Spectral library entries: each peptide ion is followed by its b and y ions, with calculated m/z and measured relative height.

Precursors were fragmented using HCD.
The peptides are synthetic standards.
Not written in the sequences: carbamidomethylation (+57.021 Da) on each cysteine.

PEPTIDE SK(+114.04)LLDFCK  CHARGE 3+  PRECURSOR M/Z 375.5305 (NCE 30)
```
147.113   19 <y1>
165.592   1 <b2 2+>
227.610   2 <y3 2+>
307.143   78 <y2>
330.177   36 <b2>
443.261   57 <b3>
454.212   47 <y3>
556.345   2 <b4>
569.239   100 <y4>
682.323   35 <y5>
795.407   12 <y6>
```

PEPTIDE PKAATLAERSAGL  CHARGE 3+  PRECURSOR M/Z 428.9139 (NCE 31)
```
132.102   32 <y1>
189.123   26 <y2>
226.155   22 <b2>
235.142   2 <b5 2+>
291.684   5 <b6 2+>
297.192   10 <b3>
327.203   2 <b7 2+>
352.190   7 <y7 2+>
368.229   9 <b4>
469.277   15 <b5>
469.775   3 <b9 2+>
503.294   19 <y5>
513.291   7 <b10 2+>
548.809   10 <b11 2+>
577.320   34 <b12 2+>
582.361   10 <b6>
594.341   1 <y12 2+>
632.336   60 <y6>
653.398   2 <b7>
703.373   100 <y7>
816.457   6 <y8>
```

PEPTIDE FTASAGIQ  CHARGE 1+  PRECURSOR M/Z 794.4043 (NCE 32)
```
147.076   100 <y1>
249.123   31 <b2>
260.160   29 <y2>
317.182   19 <y3>
320.160   15 <b3>
407.193   13 <b4>
475.251   16 <y5>
478.230   4 <b5>
535.251   34 <b6>
546.288   12 <y6>
648.335   5 <b7>
```

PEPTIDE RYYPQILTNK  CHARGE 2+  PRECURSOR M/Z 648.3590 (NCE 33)
```
147.113   29 <y1>
261.156   49 <y2>
320.172   7 <b2>
354.677   23 <b5 2+>
362.203   45 <y3>
411.219   10 <b6 2+>
467.761   2 <b7 2+>
475.287   19 <y4>
483.235   46 <b3>
518.285   10 <b8 2+>
580.288   4 <b4>
588.372   5 <y5>
708.346   100 <b5>
813.483   8 <y7>
821.430   79 <b6>
934.515   49 <b7>
976.546   2 <y8>
1035.562   24 <b8>
1149.605   14 <b9>
```

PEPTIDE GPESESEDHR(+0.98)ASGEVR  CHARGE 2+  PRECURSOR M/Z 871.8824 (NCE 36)
```
155.081   36 <b2>
175.119   25 <y1>
274.187   65 <y2>
284.124   26 <b3>
371.156   12 <b4>
403.230   3 <y3>
460.251   20 <y4>
500.199   4 <b5>
547.283   39 <y5>
587.231   3 <b6>
618.321   100 <y6>
686.808   2 <y12 2+>
730.324   12 <y13 2+>
775.406   16 <y7>
831.300   8 <b8>
912.465   21 <y8>
968.359   18 <b9>
1027.492   4 <y9>
1243.566   8 <y11>
```

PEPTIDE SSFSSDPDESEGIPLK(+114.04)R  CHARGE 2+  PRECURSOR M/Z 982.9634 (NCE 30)
```
175.071   3 <b2>
175.119   9 <y1>
322.140   6 <b3>
409.172   6 <b4>
417.257   4 <y2>
496.204   1 <b5>
530.341   2 <y3>
611.231   6 <b6>
627.394   100 <y4>
677.852   15 <y11 2+>
735.365   2 <y12 2+>
740.478   4 <y5>
797.499   22 <y6>
822.397   3 <y14 2+>
895.931   2 <y15 2+>
926.542   10 <y7>
952.353   3 <b9>
1013.574   21 <y8>
1039.385   1 <b10>
1142.616   12 <y9>
1225.449   2 <b12>
1257.643   5 <y10>
1338.533   2 <b13>
1354.696   55 <y11>
1469.723   8 <y12>
1556.755   5 <y13>
1643.787   3 <y14>
1790.856   1 <y15>
```

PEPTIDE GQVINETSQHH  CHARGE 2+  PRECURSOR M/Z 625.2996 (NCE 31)
```
156.077   8 <y1>
186.087   100 <b2>
285.156   68 <b3>
293.136   8 <y2>
398.240   2 <b4>
426.683   4 <y7 2+>
483.225   9 <y8 2+>
508.226   8 <y4>
532.760   9 <y9 2+>
609.274   18 <y5>
738.317   10 <y6>
852.359   52 <y7>
965.444   42 <y8>
1064.512   20 <y9>
```

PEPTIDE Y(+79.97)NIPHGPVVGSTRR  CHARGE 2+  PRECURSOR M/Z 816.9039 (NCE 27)
```
175.119   8 <y1>
331.220   1 <y2>
358.080   2 <b2>
432.268   1 <y3>
471.164   2 <b3>
519.300   1 <y4>
533.299   3 <y10 2+>
576.321   10 <y5>
581.826   100 <y11 2+>
638.368   10 <y12 2+>
675.390   5 <y6>
695.389   2 <y13 2+>
705.276   14 <b5>
762.297   7 <b6>
871.511   7 <y8>
928.532   13 <y9>
958.418   4 <b8>
1057.487   7 <b9>
1065.591   2 <y10>
1458.689   4 <b13>
```

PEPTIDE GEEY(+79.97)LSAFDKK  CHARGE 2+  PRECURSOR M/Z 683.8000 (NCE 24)
```
147.113   19 <y1>
187.071   35 <b2>
275.208   74 <y2>
316.114   14 <b3>
390.235   22 <y3>
526.247   19 <y8 2+>
537.303   30 <y4>
559.144   46 <b4>
590.768   100 <y9 2+>
608.340   34 <y5>
655.289   11 <y10 2+>
672.228   31 <b5>
695.372   74 <y6>
759.260   16 <b6>
808.456   46 <y7>
830.297   16 <b7>
977.365   11 <b8>
1051.486   32 <y8>
1092.392   35 <b9>
1180.529   24 <y9>
1220.487   9 <b10>
```

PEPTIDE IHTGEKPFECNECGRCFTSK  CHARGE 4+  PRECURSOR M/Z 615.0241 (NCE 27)
```
147.113   2 <y1>
251.150   36 <b2>
352.198   4 <b3>
508.226   2 <y8 2+>
597.913   11 <y14 3+>
640.611   2 <y15 3+>
702.633   11 <y17 3+>
709.784   4 <y11 2+>
736.315   100 <y18 3+>
774.305   4 <y12 2+>
782.002   4 <y19 3+>
847.840   2 <y13 2+>
896.366   16 <y14 2+>
```

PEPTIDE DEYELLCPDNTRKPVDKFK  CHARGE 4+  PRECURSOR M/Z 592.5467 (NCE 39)
```
147.113   46 <y1>
245.077   98 <b2>
294.181   61 <y2>
408.140   24 <b3>
422.276   35 <y3>
482.268   9 <y12 3+>
535.612   7 <y13 3+>
537.183   20 <b4>
537.303   11 <y4>
616.859   24 <y10 2+>
674.373   11 <y11 2+>
722.899   100 <y12 2+>
733.424   13 <y6>
802.914   43 <y13 2+>
859.456   15 <y14 2+>
915.998   7 <y15 2+>
1444.791   4 <y12>
```

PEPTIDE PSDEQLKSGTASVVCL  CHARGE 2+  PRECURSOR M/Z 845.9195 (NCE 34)
```
132.102   7 <y1>
185.092   11 <b2>
292.133   100 <y2>
300.119   20 <b3>
391.201   10 <y3>
429.162   23 <b4>
557.220   34 <b5>
557.772   3 <b11 2+>
601.288   9 <b12 2+>
650.823   3 <b13 2+>
670.304   38 <b6>
780.372   5 <b15 2+>
798.399   14 <b7>
885.431   7 <b8>
1021.535   3 <y10>
1043.500   6 <b10>
1114.537   6 <b11>
1201.570   7 <b12>
1300.638   11 <b13>
1399.706   7 <b14>
```